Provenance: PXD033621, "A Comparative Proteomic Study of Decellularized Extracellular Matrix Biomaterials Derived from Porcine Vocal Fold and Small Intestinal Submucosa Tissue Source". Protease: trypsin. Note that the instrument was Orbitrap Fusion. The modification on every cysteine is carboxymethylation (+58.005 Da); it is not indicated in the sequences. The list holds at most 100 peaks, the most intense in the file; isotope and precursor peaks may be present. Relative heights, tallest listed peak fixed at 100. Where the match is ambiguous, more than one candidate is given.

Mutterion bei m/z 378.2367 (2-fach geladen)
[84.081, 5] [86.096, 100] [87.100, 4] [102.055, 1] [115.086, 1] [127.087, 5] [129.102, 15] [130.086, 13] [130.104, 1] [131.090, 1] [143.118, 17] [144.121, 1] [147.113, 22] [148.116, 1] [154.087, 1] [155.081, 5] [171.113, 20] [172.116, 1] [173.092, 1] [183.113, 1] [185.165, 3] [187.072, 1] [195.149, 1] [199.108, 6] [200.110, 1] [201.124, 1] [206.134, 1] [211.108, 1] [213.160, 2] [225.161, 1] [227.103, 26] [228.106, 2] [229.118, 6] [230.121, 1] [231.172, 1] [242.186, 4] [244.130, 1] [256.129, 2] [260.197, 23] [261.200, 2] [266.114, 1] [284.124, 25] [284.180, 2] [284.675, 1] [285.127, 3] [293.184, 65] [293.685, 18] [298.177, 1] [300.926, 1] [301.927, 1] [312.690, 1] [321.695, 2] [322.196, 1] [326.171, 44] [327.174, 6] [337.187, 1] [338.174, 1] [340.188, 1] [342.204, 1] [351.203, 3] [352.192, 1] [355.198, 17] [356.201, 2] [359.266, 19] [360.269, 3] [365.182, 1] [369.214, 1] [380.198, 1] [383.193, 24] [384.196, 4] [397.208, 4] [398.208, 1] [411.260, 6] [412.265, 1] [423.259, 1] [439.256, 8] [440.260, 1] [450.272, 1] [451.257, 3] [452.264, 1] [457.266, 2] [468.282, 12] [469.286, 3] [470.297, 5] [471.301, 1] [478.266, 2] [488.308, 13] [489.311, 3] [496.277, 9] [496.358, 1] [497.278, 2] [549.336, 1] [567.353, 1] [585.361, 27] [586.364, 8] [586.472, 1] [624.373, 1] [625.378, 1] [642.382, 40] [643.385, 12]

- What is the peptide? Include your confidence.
  LGPEVIK (very strong)

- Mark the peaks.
  147.11 y_1+, 260.20 y_2+, 359.27 y_3+, 488.31 y_4+, 585.36 y_5+, 293.18 y_5++, 642.38 y_6+, 321.70 y_6++, 171.11 b_2+, 397.21 b_4+, 496.28 b_5+, 129.10 y_1-H2O+, 130.09 y_1-NH3+, 242.19 y_2-H2O+, 470.30 y_4-H2O+, 567.35 y_5-H2O+, 284.18 y_5-H2O++, 624.37 y_6-H2O+, 312.69 y_6-H2O++, 478.27 b_5-H2O+, 143.12 a_2+, 369.21 a_4+, 468.28 a_5+, 127.09 int GP-CO, 155.08 int GP, 185.17 int VI-CO, 199.11 int PE-CO, 201.12 int EV-CO, 211.11 int EV-H2O, 213.16 int VI, 227.10 int PE, 229.12 int EV, 266.11 int GPE-H2O, 284.12 int GPE, 326.17 int PEV, 342.20 int EVI, 383.19 int GPEV, 439.26 int PEVI, 84.08 imm(K-NH3), 86.10 imm(L/I), 102.06 imm(E), 87.10 imm(L/I) iso1, 130.10 y_1-H2O+ iso1, 131.09 y_1-NH3+ iso1, 144.12 a_2+ iso1, 148.12 y_1+ iso1, 172.12 b_2+ iso1, 200.11 int PE-CO iso1, 228.11 int PE iso1, 230.12 int EV iso1, 261.20 y_2+ iso1, 285.13 int GPE iso1, 293.69 y_5++ iso1, 322.20 y_6++ iso1, 327.17 int PEV iso1, 360.27 y_3+ iso1, 384.20 int GPEV iso1, 398.21 b_4+ iso1, 440.26 int PEVI iso1, 469.29 a_5+ iso1, 471.30 y_4-H2O+ iso1, 489.31 y_4+ iso1, 497.28 b_5+ iso1, 586.36 y_5+ iso1, 625.38 y_6-H2O+ iso1, 643.39 y_6+ iso1